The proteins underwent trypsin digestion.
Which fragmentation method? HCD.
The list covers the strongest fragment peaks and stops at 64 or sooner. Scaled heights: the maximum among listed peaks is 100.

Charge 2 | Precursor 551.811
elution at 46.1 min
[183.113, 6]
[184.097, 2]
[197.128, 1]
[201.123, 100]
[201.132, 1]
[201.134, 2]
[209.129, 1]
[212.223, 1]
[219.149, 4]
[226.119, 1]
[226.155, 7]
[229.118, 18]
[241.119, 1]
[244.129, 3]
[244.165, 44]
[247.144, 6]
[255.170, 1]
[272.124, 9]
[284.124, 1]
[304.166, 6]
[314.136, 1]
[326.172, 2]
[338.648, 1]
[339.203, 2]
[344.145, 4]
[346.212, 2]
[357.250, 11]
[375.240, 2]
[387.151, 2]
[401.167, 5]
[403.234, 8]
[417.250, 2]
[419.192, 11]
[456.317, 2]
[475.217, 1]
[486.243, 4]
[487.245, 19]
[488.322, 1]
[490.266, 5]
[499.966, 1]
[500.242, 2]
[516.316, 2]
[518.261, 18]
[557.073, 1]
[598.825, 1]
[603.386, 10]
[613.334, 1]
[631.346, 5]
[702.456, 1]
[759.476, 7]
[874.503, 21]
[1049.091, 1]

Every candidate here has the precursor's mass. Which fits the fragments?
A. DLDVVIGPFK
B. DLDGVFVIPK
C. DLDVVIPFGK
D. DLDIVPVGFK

B, DLDGVFVIPK.

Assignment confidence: 99%
Ions assigned:
a2: 201.123
int(VF-CO): 219.149
y2-H2O: 226.155
b2: 229.118
y2: 244.165
int(VF): 247.144
int(DGV): 272.124
int(GVF): 304.166
b3: 344.145
int(VFV): 346.212
y3: 357.250
b4: 401.167
int(GVFV): 403.234
int(DGVF): 419.192
y4: 456.317
y5: 603.386
y6: 702.456
y7: 759.476
y8: 874.503